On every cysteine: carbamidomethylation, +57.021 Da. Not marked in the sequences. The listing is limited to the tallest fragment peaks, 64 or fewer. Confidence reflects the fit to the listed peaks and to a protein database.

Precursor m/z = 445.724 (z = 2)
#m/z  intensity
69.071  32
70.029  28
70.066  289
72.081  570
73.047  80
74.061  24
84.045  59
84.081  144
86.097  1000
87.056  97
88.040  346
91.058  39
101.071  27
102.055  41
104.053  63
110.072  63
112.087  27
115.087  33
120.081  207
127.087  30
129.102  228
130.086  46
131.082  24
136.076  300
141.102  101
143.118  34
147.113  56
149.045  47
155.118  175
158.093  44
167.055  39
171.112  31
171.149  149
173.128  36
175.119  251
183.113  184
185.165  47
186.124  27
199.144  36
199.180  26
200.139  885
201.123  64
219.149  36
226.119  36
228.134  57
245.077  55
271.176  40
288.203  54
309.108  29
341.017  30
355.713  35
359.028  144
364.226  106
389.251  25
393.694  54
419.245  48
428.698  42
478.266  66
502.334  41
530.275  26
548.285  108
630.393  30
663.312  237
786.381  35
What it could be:
- NIDEMLR: 99%
PTMs: none
Formula: C36H63N11O13S
Explained intensity: 46%
Cleavages seen: 5 of 6
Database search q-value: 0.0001
Protein match: Thioredoxin peroxidase (VSAL_I2441, B6EK71)
Location: 150-156
Protein's organism: Aliivibrio salmonicida
Peak annotations: 84.045 = E-H2O immonium, 86.097 = L/I immonium, 87.056 = a1+, 88.040 = D immonium, 102.055 = E immonium, 104.053 = M immonium, 112.087 = R-NH3 immonium, 158.093 = y1-NH3+, 175.119 = y1+, 200.139 = a2+, 228.134 = b2+, 271.176 = y2-NH3+, 288.203 = y2+, 419.245 = y3+, 530.275 = y4-H2O+, 548.285 = y4+, 663.312 = y5+

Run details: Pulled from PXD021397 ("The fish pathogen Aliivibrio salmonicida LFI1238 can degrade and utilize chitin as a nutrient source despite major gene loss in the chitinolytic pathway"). The sample was taken from Aliivibrio salmonicida LFI1238. Recorded for this sample: strain: LFI1238; medium: minimal medium with 1% beta-chitin as sole carbon source; time: mid-exponential phase. The peptides result from digestion with trypsin. Acquired on Q Exactive with HCD.